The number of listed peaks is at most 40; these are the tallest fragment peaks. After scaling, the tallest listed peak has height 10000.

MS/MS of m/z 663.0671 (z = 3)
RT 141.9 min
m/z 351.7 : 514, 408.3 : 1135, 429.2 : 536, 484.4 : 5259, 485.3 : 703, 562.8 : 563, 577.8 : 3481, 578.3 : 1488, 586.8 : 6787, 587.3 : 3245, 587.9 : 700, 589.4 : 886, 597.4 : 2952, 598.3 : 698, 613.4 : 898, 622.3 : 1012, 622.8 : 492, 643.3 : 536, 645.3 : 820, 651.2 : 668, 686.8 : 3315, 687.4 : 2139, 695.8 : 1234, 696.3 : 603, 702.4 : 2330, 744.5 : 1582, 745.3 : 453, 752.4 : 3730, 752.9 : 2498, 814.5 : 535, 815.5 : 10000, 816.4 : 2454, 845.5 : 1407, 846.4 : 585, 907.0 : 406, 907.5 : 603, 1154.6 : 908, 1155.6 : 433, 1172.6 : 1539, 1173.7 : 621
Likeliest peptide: (tmtpro)-VNALLPTETFIPVIR, probability 99%
Chemical formula: C87[13C]7H156N20[15N]2O24
Mass error: -2.2 ppm
Explained intensity: 79%
Bonds covered: 8 of 14
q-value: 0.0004
Assignments:
m/z 351.7 : 514 [b4++], 408.3 : 1135 [b5++], 429.2 : 536 [unknown], 484.4 : 5259 [y4], 485.3 : 703 [y4 M+1], 562.8 : 563 [b8-H2O++], 577.8 : 3481 [y10-H2O++], 578.3 : 1488 [unknown], 586.8 : 6787 [y10++], 587.3 : 3245 [unknown], 587.9 : 700 [unknown], 589.4 : 886 [b3], 597.4 : 2952 [y5], 598.3 : 698 [y5 M+1], 613.4 : 898 [b9-H2O++], 622.3 : 1012 [b9++], 622.8 : 492 [unknown], 643.3 : 536 [y11++], 645.3 : 820 [unknown], 651.2 : 668 [unknown], 686.8 : 3315 [b10-H2O++], 687.4 : 2139 [unknown], 695.8 : 1234 [b10++], 696.3 : 603 [unknown], 702.4 : 2330 [b4], 744.5 : 1582 [y6], 745.3 : 453 [y6 M+1], 752.4 : 3730 [b11++], 752.9 : 2498 [unknown], 814.5 : 535 [unknown], 815.5 : 10000 [b5], 816.4 : 2454 [b5 M+1], 845.5 : 1407 [y7], 846.4 : 585 [y7 M+1], 907.0 : 406 [unknown], 907.5 : 603 [b14++], 1154.6 : 908 [y10-H2O], 1155.6 : 433 [unknown], 1172.6 : 1539 [y10], 1173.7 : 621 [y10 M+1]

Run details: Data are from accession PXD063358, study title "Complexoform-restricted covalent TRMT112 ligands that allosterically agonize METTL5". Species: Homo sapiens. Conditions of this sample: strain: Ramos; material: cells; extract: streptavidin enrichment of probe-labelled proteins (protein-directed ABPP); method: TMT multiplex, MS3, Orbitrap; multiplexed conditions: DMSO or competitors FWG-1A, FWG-1B, FWG-2A, FWG-2B (50 µM, 3 h) followed by alkyne probes FWG-3A, FWG-3B, FWG-4A, FWG-4B (10 µM, 1 h); fraction: 10. The protease here was trypsin. Fragmentation: CID. Fragment tolerance: 0.5 m/z.